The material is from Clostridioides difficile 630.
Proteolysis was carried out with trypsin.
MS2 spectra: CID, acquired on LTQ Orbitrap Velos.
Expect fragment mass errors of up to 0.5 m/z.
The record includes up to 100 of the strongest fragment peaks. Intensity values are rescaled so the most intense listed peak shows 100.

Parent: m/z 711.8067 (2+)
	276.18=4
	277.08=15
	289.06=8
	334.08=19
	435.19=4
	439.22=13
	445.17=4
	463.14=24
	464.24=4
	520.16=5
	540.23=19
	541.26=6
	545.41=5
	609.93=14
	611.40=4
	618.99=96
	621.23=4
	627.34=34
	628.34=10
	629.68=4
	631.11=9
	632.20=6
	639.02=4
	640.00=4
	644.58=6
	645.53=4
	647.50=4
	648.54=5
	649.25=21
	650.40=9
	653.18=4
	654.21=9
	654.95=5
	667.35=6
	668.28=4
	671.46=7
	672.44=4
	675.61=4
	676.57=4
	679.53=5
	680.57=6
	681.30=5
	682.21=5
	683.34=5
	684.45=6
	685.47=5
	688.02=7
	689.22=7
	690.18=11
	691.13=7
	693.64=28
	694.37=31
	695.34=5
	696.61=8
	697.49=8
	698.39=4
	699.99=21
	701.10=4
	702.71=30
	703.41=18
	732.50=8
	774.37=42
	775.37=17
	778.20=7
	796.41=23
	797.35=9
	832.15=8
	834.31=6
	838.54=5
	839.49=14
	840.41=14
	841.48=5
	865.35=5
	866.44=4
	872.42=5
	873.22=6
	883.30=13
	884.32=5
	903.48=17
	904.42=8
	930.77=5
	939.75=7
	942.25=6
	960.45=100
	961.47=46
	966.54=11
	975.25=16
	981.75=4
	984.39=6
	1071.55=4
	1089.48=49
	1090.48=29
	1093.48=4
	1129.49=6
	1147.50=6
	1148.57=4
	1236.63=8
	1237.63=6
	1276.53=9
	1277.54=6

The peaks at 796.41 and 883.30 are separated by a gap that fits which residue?
Gap 86.89: serine (S), residue mass 87.03.

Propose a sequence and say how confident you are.
DAFEGEFSTYEK (secure)

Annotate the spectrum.
  276.18 y2
  334.08 b3
  435.19 a4
  439.22 y3
  445.17 b4-H2O
  463.14 b4
  464.24 b4 isotope
  520.16 b5
  540.23 y4
  541.26 y4 isotope
  609.93 y10-H2O++
  618.99 y10++
  621.23 a6
  627.34 y5
  628.34 y5 isotope
  649.25 b6
  650.40 b6 isotope
  654.21 y11++
  702.71 precursor-H2O++
  774.37 y6
  775.37 y6 isotope
  796.41 b7
  797.35 b7 isotope
  865.35 b8-H2O
  883.30 b8
  884.32 b8 isotope
  903.48 y7
  904.42 y7 isotope
  960.45 y8
  961.47 y8 isotope
  984.39 b9
  1071.55 y9-H2O
  1089.48 y9
  1090.48 y9 isotope
  1129.49 b10-H2O
  1147.50 b10
  1148.57 b10 isotope
  1236.63 y10
  1237.63 y10 isotope
  1276.53 b11
  1277.54 b11 isotope